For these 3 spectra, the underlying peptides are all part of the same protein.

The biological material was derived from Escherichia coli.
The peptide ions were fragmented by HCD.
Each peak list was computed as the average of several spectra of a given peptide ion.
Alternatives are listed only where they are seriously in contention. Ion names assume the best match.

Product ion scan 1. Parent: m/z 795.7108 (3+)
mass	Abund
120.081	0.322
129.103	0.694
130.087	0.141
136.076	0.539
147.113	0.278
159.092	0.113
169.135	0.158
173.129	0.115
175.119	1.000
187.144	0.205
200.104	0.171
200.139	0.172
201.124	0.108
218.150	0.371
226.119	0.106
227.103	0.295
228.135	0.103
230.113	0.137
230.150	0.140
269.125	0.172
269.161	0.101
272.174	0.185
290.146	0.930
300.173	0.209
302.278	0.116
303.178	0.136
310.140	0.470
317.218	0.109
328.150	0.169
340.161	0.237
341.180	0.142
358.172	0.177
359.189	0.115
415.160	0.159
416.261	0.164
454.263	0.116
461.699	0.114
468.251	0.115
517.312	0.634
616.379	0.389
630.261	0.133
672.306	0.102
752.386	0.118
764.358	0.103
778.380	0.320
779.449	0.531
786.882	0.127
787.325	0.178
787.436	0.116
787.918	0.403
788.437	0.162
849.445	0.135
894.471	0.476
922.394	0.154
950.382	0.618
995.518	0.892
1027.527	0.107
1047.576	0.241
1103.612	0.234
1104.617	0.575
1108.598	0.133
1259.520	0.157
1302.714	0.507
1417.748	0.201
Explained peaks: y1+ = 175.119, y2+ = 303.178, y3+ = 416.261, y4+ = 517.312, y5+ = 616.379, y6+ = 779.449, y7+ = 894.471, y8+ = 995.518, y9+ = 1108.598, b5+ = 672.306, b6+ = 787.325, b7+ = 950.382, y5-NH3++ = 300.173, y12-H2O+ = 1417.748, b10-H2O+ = 1259.520, b10-H2O++ = 630.261, a7+ = 922.394, internal VT-CO = 173.129, internal VT = 201.124, internal PE = 227.103, internal PET-H2O = 310.140, internal PET = 328.150, Imm-F = 120.081, Imm-Y = 136.076
Rank 1: IFC[Carbamidomethyl]HNDYPETITDYVTLQR (near certain)

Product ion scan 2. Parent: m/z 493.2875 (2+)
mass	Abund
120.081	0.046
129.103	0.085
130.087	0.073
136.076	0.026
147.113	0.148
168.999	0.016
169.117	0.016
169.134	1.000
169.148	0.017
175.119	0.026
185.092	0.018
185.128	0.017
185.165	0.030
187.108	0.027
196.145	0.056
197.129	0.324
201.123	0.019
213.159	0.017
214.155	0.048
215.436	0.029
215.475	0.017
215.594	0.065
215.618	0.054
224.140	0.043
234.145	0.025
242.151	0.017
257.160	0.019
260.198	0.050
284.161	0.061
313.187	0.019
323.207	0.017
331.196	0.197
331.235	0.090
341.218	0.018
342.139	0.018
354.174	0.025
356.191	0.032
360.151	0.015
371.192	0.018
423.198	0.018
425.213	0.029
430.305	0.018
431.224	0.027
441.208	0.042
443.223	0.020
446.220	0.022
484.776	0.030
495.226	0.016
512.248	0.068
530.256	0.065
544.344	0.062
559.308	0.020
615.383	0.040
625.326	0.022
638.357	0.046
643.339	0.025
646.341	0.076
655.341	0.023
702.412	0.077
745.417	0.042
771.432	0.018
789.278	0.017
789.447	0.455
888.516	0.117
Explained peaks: y1+ = 147.113, y2+ = 260.198, y3+ = 331.235, y4+ = 430.305, y6+ = 544.344, y7+ = 615.383, y8+ = 702.412, y9+ = 789.447, y10+ = 888.516, b2+ = 197.129, b3+ = 284.161, b4+ = 371.192, b8+ = 655.341, y1-H2O+ = 129.103, y1-NH3+ = 130.087, y9-H2O+ = 771.432, a2+ = 169.134, precursor-NH3++ = 484.776, internal AI = 185.128, internal VS = 187.108, internal GVAI = 341.218
Rank 1: PVSSAGGVAIK (near certain)

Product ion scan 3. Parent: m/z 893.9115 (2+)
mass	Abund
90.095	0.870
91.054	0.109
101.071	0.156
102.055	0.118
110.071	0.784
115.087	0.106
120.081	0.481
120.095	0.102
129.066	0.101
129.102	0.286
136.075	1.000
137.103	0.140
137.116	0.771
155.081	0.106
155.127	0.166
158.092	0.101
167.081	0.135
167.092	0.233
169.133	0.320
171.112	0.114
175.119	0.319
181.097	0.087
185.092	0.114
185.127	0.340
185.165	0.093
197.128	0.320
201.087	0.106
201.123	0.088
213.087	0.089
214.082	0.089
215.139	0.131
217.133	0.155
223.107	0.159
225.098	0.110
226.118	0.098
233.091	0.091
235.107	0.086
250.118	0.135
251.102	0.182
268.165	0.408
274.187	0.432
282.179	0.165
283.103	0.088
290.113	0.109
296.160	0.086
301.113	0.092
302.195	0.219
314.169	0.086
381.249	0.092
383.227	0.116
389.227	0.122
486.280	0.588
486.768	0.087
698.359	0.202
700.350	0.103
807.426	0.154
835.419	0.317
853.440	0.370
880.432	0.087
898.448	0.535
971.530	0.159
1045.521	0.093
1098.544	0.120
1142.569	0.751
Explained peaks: y1+ = 185.127, y2+ = 282.179, y3+ = 383.227, y6+ = 700.350, y8+ = 898.448, y9+ = 1045.521, y10+ = 1142.569, b2+ = 251.102, y8-H2O+ = 880.432, b2-H2O+ = 233.091, b3-H2O+ = 290.113, a2+ = 223.107, Imm-E = 102.055, Imm-F = 120.081, Imm-Y = 136.075
Rank 1: YSGSSYPFPTTSETPR[Label:13C(6)15N(4)] (near certain)

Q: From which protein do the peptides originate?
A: Type 1 fimbrin D-mannose specific adhesin (fimH, P08191).

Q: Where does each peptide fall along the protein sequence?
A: IFCHNDYPETITDYVTLQR (63-81), YSGSSYPFPTTSETPR (98-113), PVSSAGGVAIK (132-142).

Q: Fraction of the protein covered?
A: Of the 300 residues in the protein, the peptides cover 46, or 15%.